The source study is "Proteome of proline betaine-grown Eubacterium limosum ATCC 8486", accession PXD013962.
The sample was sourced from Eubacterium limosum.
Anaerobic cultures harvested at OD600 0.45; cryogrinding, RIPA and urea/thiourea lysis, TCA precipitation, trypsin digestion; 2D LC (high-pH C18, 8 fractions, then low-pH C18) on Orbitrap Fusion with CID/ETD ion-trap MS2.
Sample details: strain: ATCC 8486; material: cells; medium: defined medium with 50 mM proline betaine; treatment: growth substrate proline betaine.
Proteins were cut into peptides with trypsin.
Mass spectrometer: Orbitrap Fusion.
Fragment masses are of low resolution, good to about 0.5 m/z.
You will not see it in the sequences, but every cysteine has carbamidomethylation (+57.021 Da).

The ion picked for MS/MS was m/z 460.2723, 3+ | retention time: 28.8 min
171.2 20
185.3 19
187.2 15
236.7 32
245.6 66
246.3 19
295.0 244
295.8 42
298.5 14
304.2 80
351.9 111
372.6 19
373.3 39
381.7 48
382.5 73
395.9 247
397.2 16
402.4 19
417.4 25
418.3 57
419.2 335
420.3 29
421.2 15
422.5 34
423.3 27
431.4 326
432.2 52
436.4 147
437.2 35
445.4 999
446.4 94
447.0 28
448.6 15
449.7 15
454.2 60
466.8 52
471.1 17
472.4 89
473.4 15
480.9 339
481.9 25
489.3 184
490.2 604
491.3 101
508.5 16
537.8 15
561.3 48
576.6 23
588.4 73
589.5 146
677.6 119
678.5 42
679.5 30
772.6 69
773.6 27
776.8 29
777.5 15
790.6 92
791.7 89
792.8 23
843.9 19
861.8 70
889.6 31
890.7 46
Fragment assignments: 304.2 y2 | 419.2 y3 | 490.2 y4 | 589.5 y5 | 351.9 y6++ | 576.6 b5 | 677.6 b6 | 790.6 b7 | 395.9 b7++ | 889.6 b8 | 445.4 b8++ | 480.9 b9++ | 772.6 b7-H2O | 436.4 b8-H2O++ | 420.3 y3 13C | 491.3 y4 13C | 678.5 b6 13C | 773.6 b7-H2O 13C
Peptide candidates:
- ILHLVTLVAN(+0.98)ER | high
Molecular formula: C62H107N17O18
Calculated monoisotopic mass: 1377.7980 Da
Matched intensity: 60%
Cleavages seen: 6 of 11